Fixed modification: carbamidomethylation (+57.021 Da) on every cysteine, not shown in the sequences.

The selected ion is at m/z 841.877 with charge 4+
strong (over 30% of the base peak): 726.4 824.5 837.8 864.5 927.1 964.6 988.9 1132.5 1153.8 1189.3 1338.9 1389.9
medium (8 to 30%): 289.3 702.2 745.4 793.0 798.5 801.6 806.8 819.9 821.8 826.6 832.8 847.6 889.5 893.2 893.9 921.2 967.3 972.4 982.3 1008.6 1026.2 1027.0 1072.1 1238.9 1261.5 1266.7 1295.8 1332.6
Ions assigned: 289.3 -> b2, 702.2 -> b19+++, 726.4 -> y6, 745.4 -> b20+++, 798.5 -> b21+++, 837.8 -> p-H2O++++, 847.6 -> b22+++, 864.5 -> y22+++, 889.5 -> b9, 893.2 -> y23+++, 927.1 -> y24+++, 964.6 -> y25+++, 972.4 -> y8, 1026.2 -> y27+++, 1072.1 -> y17++, 1132.5 -> y9, 1153.8 -> y18++, 1189.3 -> y19++, 1238.9 -> y20++, 1261.5 -> y10, 1295.8 -> y22++, 1332.6 -> y11, 1338.9 -> y23++, 1389.9 -> y24++
Peptide matches: {"CKNAITSGGVAYQERPYHAECFVCATCSK": "99%"}
Modified residues: only the fixed ones | Theoretical neutral mass: 3363.4893 Da | Intensity explained: 68% | Bond coverage: 15 of 28 | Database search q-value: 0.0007 | Precursor neutral mass: 3363.479 Da

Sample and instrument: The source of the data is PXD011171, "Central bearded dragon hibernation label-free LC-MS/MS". Organism: Pogona vitticeps. Digestion: trypsin. Spectra from Orbitrap Fusion Lumos. Low-resolution MS/MS; allow 0.5 m/z on fragment masses.